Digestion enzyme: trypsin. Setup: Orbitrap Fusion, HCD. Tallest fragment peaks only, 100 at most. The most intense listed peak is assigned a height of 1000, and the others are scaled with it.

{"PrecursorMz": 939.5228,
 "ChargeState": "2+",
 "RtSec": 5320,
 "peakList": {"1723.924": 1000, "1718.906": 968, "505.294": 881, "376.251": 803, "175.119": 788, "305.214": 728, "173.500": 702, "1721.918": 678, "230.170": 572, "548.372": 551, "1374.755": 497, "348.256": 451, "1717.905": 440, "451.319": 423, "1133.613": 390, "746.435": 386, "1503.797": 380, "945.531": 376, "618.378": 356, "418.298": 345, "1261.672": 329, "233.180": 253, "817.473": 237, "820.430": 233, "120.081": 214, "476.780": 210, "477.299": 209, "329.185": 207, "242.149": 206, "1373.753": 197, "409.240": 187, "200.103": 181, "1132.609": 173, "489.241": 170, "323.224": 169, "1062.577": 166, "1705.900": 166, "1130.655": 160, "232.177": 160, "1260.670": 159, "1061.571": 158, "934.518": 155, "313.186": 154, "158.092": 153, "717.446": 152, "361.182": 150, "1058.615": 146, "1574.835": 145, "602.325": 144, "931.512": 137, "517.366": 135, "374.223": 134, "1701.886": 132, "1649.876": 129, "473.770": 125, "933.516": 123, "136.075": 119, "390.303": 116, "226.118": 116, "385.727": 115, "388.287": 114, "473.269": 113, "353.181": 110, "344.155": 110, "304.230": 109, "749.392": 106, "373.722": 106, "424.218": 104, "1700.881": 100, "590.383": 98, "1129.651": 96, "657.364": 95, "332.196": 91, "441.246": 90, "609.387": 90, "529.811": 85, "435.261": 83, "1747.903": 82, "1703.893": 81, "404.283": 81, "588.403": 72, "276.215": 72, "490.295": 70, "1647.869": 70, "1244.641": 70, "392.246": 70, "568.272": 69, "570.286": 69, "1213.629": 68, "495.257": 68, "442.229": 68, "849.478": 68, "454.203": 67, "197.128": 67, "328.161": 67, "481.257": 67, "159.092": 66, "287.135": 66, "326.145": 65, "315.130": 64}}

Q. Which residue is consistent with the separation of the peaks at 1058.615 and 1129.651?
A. That is a gap of 71.036, so it matches alanine (A) (residue mass 71.037).

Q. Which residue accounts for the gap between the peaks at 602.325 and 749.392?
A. It works out to 147.067, which fits phenylalanine (F) (residue mass 147.068).

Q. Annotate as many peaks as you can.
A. 505.294 b2 | 376.251 b1 | 175.119 y1 | 305.214 whole tag | 348.256 a1 | 746.435 b4 | 945.531 b6 | 618.378 b3 | 817.473 b5 | 820.430 y7 | 120.081 imm. F | 477.299 a2 | 1373.753 y12 | 1132.609 y10 | 489.241 y4 | 1062.577 y9 iso1 | 1260.670 y11 | 1061.571 y9 | 313.186 int. LQA | 158.092 y1-NH3 | 361.182 y3 | 1058.615 b7 | 602.325 y5 | 933.516 y8 | 344.155 y3-NH3 | 749.392 y6 | 590.383 a3 | 1129.651 b8 | 332.196 int. IAF | 441.246 int. LQAQ | 442.229 int. ELQA | 328.161 int. QAQ | 287.135 y2-NH3 | 315.130 int. QGE

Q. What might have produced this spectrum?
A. [TMTpro]-AELQAQIAFLQGER, high, 99%

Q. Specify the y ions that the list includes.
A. y1, y3, y4, y5, y6, y7, y8, y9, y10, y11 and y12.

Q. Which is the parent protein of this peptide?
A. Striatin (Strn, P70483), residues 75 to 88 (other genes whose proteins hold it: 1).

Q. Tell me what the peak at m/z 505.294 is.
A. The identity of the m/z 505.294 peak is b2: the first 2 residues (AE), charge 1+.